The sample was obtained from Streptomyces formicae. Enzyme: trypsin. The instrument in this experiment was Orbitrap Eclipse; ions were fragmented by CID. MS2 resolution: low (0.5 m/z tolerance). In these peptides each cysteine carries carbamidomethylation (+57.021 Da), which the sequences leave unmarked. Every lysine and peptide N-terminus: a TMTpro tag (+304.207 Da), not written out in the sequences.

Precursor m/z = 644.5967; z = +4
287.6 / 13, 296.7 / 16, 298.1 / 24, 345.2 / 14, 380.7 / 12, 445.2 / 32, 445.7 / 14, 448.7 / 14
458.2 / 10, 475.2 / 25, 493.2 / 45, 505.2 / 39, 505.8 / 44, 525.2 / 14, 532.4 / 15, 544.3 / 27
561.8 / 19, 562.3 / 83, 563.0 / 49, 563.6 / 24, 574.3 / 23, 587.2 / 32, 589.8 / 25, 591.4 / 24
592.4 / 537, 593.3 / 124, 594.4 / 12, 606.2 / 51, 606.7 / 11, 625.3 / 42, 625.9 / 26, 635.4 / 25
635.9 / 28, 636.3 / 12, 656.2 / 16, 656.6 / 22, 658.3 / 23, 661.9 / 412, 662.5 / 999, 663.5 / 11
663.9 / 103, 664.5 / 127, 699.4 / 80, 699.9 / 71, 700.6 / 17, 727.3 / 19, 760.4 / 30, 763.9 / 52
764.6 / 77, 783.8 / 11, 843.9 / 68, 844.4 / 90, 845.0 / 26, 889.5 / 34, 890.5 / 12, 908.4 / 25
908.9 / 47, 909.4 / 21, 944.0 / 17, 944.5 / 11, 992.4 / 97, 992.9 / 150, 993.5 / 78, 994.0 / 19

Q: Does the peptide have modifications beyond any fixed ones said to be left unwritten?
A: No modifications to list.

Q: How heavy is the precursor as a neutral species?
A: First m/z − 1.00728, then × 4: 2574.358 Da.

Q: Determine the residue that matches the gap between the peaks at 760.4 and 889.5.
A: The residue matching the gap of 129.1 is glutamate (E), residue mass 129.0.

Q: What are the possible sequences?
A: {"STVPAECEAGFLINLHPFLR": "99%"}

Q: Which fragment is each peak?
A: 562.3 -> y9++ | 635.4 -> y10++ | 663.9 -> y11++ | 699.4 -> y12++ | 763.9 -> y13++ | 844.4 -> y14++ | 908.4 -> y15++ | 992.9 -> y17++ | 662.5 -> y17+++ | 493.2 -> b2+ | 592.4 -> b3+ | 760.4 -> b5+ | 889.5 -> b6+ | 475.2 -> b2-H2O+ | 574.3 -> b3-H2O+ | 593.3 -> b3+ iso1 | 890.5 -> b6+ iso1